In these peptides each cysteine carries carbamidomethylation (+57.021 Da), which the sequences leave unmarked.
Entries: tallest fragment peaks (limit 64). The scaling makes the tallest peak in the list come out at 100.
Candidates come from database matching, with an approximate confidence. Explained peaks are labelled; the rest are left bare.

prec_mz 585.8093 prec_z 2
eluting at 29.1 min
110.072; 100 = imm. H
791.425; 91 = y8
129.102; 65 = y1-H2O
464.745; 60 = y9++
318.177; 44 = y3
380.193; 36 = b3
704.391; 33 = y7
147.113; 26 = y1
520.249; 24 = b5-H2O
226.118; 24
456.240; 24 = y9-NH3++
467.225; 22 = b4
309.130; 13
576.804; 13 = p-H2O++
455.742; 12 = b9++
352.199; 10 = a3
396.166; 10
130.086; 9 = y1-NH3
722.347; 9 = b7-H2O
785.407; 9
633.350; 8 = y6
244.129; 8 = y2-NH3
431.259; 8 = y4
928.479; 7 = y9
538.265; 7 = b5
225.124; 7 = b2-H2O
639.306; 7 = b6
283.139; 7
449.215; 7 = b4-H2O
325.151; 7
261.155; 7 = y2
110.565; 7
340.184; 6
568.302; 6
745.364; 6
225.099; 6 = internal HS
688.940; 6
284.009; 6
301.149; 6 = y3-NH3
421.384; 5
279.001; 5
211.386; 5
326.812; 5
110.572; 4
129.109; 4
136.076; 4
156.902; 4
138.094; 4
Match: [Acetyl]-SLHSATTIGNK (99%)
Chemical formula: C49H83N15O18
Calculated monoisotopic mass: 1169.6041 Da
Share of listed intensity explained: 82%
Bond coverage: 9 of 10
Protein match: Host cell factor 1 (HCFC1, P51610)
Organism: Homo sapiens
Observed mass: 1169.604 Da
Residues whose order the peaks leave open: S1-L2

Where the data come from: The sample under study is from Homo sapiens. Proteins were digested with trypsin. Fragmentation type: HCD.